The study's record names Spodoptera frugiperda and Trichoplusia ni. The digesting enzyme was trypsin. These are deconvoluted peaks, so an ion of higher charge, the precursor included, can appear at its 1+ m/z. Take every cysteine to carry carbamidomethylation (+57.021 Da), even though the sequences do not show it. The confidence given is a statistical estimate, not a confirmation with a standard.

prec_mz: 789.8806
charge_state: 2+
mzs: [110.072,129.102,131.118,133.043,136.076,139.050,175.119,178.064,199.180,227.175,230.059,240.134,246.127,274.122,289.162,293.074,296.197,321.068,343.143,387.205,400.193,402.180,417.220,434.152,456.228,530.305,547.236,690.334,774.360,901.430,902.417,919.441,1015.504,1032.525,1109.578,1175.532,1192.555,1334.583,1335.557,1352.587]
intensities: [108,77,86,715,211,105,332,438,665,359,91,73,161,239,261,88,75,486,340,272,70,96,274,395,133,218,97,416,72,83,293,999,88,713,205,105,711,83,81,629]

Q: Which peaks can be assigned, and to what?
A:
| m/z | ion |
|---|---|
| 175.119 | y1 +R |
| 289.162 | y2 +N |
| 417.220 | y3 +Q |
| 530.305 | y4 +L |
| 690.334 | y5 +C |
| 919.441 | y7 +QT |
| 1032.525 | y8 +L |
| 1192.555 | y9 +C |
| 1352.587 | y10 +C |
| 227.175 | b2 +IL |
| 387.205 | b3 +C |
| 547.236 | b4 +C |
| 400.193 | y3-NH3 |
| 774.360 | y6-NH3 |
| 901.430 | y7-H2O |
| 902.417 | y7-NH3 |
| 1015.504 | y8-NH3 |
| 1175.532 | y9-NH3 |
| 1334.583 | y10-H2O |
| 1335.557 | y10-NH3 |
| 199.180 | a2 |
| 246.127 | LC-CO internal |
| 274.122 | LC internal |
| 293.074 | CC-CO internal |
| 321.068 | CC internal |
| 402.180 | CLQ internal |
| 434.152 | LCC internal |
| 133.043 | immonium C(cam) |

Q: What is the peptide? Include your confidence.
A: ILCCLQTCLQNR, probability 99%